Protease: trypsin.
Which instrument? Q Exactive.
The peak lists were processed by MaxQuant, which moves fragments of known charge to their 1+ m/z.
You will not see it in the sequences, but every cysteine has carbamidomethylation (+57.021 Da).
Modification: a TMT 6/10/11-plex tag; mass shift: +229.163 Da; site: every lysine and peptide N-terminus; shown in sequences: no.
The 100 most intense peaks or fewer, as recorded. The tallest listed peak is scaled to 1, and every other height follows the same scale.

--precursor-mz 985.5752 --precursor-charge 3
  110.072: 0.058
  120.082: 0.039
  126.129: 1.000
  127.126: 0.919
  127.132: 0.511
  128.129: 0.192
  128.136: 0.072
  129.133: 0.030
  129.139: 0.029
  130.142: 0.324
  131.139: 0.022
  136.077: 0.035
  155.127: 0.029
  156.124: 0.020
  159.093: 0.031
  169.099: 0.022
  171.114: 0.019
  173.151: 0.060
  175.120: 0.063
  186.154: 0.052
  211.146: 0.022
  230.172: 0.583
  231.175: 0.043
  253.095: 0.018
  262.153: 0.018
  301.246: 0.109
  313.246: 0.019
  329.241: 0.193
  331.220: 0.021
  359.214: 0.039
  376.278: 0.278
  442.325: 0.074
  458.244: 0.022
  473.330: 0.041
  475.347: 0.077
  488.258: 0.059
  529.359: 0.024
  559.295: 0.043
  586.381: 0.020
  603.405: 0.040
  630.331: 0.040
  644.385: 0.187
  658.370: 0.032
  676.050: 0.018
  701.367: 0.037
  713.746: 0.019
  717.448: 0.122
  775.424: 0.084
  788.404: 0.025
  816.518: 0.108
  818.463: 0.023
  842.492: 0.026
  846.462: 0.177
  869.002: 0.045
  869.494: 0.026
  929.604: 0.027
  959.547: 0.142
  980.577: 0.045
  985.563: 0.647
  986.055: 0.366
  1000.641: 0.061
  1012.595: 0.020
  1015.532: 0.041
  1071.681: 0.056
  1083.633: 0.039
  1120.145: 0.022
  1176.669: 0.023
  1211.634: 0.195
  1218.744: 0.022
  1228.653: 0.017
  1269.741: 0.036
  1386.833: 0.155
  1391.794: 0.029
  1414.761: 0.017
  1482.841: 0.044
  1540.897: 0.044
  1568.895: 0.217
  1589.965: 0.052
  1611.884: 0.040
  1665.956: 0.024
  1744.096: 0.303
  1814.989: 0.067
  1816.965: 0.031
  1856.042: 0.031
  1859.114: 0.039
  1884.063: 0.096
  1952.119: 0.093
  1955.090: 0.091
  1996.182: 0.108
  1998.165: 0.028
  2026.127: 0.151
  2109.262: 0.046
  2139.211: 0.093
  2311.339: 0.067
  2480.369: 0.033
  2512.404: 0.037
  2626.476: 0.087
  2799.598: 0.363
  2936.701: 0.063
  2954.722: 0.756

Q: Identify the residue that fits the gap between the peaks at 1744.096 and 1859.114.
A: The residue matching the gap of 115.018 is aspartate (D), residue mass 115.027.

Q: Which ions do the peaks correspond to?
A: y1+ +K 376.28, y2+ +V 475.35, y3+ +Q 603.41, y4+ +N 717.45, y5+ +V 816.52, y6+ +I 929.60, y7+ +A 1000.64, y8+ +A 1071.68, y9+ +F 1218.74, y11+ +PA 1386.83, y12+ +K 1744.10, y13+ +D 1859.11, y14+ +H 1996.18, y15+ +I 2109.26, y17+ +MA 2311.34, y20+ +LSD 2626.48, b1+ +V 329.24, b2+ +L 442.33, b3+ +S 529.36, b4+ +D 644.39, b5+ +M 775.42, b6+ +A 846.46, b7+ +I 959.55, b9+ +HD 1211.63, b10+ +K 1568.90, b11+ +P 1665.96, b12++ +A 869.00, b13+ +F 1884.06, b14+ +A 1955.09, b15+ +A 2026.13, b16+ +I 2139.21, b18++ +VN 1176.67, b19+ +Q 2480.37, y3-NH3+ 586.38, a1+ 301.25, a6+ 818.46, a10+ 1540.90, precursor+ 2954.72, int PA 169.10, int HD 253.10, int PAFAA 458.24, imm. H 110.07, imm. F 120.08, intact tag 230.17, reporter ion 126.13, reporter ion 127.13, reporter ion 127.13, reporter ion 128.13, reporter ion 128.14, reporter ion 129.13, reporter ion 129.14, reporter ion 130.14, reporter ion 131.14, intact tag 13C 231.18

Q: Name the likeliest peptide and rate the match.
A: VLSDMAIHDKPAFAAIVNQVK, 99%

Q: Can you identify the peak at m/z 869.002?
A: The peak at m/z 869.002 is the ion b12++, which here means the first 12 residues (VLSDMAIHDKPA), charge 2+.